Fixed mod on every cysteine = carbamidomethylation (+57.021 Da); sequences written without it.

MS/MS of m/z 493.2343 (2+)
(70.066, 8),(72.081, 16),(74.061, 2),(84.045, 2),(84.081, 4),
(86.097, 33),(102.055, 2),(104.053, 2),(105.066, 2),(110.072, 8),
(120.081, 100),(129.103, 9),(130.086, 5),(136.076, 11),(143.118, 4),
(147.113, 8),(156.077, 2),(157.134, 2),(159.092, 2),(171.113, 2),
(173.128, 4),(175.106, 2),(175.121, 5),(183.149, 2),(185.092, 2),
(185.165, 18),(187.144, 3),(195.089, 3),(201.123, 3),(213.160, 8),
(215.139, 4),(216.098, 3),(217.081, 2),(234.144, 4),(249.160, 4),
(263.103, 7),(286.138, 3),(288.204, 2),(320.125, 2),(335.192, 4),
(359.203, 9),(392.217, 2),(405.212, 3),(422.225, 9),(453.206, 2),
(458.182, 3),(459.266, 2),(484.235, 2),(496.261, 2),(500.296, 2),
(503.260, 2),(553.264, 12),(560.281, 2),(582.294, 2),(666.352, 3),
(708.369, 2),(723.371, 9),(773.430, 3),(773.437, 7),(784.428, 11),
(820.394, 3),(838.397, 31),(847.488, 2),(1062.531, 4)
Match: FN(deam)GLMSTSK
Chance of being right: 99%
Modified residues: deamidation on N2
Theoretical neutral mass: 984.4586 Da
Backbone bonds with an ion: 8 of 8
Measured neutral mass: 984.454 Da
Assignments: 74.06 imm T; 84.08 imm K-NH3; 86.10 imm L/I; 104.05 imm M; 120.08 imm F; 129.10 y1-H2O; 130.09 y1-NH3; 143.12 GL-CO internal; 147.11 y1; 171.11 GL internal; 234.14 y2; 263.10 b2; 286.14 N(deam)GL internal; 320.13 b3; 335.19 y3; 422.23 y4; 484.24 precursor-H2O++; 553.26 y5; 666.35 y6; 723.37 y7; 820.39 y8-H2O; 838.40 y8

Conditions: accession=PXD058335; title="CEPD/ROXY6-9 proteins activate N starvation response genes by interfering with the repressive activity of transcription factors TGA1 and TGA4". The sample derives from Arabidopsis thaliana. Cleavage enzyme: trypsin. Data were collected on Q Exactive HF. The software merged each recognised isotope cluster into one peak at charge 1.